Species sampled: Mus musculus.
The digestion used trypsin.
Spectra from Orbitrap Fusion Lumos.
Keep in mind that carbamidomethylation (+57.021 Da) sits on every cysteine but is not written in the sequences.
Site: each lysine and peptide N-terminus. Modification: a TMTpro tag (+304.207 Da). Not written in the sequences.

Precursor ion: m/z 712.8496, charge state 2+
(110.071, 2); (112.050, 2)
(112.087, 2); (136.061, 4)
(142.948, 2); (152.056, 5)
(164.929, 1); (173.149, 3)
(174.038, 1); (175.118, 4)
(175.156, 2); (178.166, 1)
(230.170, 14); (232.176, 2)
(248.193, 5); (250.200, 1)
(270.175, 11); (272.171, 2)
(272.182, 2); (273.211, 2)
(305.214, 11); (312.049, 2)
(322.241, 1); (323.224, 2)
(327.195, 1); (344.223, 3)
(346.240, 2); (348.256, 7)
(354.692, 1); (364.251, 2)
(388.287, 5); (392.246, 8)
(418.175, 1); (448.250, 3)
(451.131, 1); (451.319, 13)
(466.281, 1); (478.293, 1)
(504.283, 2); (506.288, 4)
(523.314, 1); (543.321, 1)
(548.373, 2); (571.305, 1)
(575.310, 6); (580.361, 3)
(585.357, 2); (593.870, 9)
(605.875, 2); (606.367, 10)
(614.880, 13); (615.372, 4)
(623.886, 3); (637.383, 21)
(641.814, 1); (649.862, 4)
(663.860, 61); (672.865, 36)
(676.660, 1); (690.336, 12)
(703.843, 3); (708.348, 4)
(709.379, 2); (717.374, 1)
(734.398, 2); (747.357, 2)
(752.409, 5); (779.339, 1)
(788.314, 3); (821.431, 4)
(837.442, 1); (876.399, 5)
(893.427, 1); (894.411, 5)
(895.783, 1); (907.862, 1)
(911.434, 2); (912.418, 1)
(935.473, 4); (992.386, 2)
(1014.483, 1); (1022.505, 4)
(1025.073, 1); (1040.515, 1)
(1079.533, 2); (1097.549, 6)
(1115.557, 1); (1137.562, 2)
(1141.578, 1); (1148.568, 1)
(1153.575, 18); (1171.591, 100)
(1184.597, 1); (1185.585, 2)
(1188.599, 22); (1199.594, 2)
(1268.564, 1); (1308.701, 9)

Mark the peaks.
451.319 = y(1) +K; 580.361 = y(2) +E; 637.383 = y(3) +G; 752.409 = y(4) +D; 392.246 = b(1) +S; 506.288 = b(2) +N; 788.314 = b(4) +S(ph)D; 734.398 = y(4)-H2O; 821.431 = y(5)-H3PO4; 935.473 = y(6)-H3PO4; 575.310 = b(3)-H3PO4; 690.336 = b(4)-H3PO4; 747.357 = b(5)-H3PO4; 876.399 = b(6)-H3PO4; 364.251 = a(1); 478.293 = a(2); 663.860 = p-H3PO4²⁺; 703.843 = p-H2O²⁺; 305.214 = intact tag

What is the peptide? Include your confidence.
SNS(ph)DGEK, almost certain

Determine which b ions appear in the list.
b1, b2 and b4.